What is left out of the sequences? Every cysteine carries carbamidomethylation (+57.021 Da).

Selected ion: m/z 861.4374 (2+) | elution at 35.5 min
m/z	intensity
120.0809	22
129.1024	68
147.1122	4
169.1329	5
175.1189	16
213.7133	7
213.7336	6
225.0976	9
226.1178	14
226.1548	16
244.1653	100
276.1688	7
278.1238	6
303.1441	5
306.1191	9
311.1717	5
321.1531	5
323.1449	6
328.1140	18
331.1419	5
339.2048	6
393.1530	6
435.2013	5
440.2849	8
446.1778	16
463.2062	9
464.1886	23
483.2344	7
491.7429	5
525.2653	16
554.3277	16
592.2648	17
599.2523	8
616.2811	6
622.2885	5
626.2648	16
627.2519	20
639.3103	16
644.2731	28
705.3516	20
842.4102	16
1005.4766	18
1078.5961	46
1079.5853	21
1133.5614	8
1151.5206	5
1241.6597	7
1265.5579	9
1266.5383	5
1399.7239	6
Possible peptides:
* QGHSAYPQIADNPVPK (65%)
* QGHSAYPQLADNPVPK (35%)
Precursor neutral mass: 1720.860 Da
Fragment matches (top candidate): 129.1024 [y1-H2O], 147.1122 [y1], 225.0976 [internal-HS], 226.1178 [internal-PQ], 226.1548 [y2-H2O], 244.1653 [y2], 306.1191 [b3-NH3], 311.1717 [internal-NPV], 323.1449 [b3], 339.2048 [internal-PQI], 393.1530 [b4-NH3], 435.2013 [b8++], 440.2849 [y4], 463.2062 [b5-H2O], 464.1886 [b5-NH3], 483.2344 [b9-NH3++], 491.7429 [b9++], 525.2653 [internal-PQIAD], 554.3277 [y5], 616.2811 [a6], 626.2648 [b6-H2O], 627.2519 [b6-NH3], 639.3103 [internal-PQIADN], 644.2731 [b6], 1078.5961 [y10], 1151.5206 [b11-NH3], 1241.6597 [y11], 1265.5579 [b12-NH3], 1399.7239 [y13]

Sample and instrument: The sample analysed here came from Hyphomicrobium sp. MC8b. The sample: strain: MC8b; material: cells; medium: mineral minimal medium; time: exponential phase; genome: PRJEB40967. The peptides result from digestion with trypsin. Recorded on Q Exactive HF.